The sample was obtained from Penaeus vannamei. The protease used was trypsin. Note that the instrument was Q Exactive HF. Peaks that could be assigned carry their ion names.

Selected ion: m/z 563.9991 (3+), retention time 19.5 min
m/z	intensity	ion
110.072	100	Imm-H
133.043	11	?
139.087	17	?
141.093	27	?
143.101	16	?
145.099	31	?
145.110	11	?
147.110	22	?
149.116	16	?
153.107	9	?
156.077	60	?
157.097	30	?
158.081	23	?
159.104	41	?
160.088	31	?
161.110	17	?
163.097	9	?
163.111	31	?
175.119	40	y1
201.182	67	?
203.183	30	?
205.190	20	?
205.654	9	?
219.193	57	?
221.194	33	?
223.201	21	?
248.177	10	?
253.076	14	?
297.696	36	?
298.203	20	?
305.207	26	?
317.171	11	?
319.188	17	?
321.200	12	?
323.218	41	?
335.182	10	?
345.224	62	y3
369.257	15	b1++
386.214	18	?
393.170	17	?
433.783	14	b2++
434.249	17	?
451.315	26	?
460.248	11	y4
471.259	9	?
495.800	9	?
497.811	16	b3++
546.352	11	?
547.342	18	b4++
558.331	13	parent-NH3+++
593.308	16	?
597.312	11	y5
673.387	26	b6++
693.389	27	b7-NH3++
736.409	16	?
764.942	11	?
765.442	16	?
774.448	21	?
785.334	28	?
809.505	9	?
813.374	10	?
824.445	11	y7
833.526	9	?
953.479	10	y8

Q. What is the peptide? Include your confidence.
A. (itraq8)-K(itraq8)EQVHDGLR
P(correct): 0.99

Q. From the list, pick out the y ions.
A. y1, y3, y4, y5, y7 and y8.

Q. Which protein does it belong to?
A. (3R)-3-hydroxyacyl-CoA dehydrogenase (C7M84_018551, A0A423SH88), residues 67 to 75.

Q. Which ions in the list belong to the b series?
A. b1, b2, b3, b4 and b6.

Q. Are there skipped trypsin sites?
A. 1: after K1.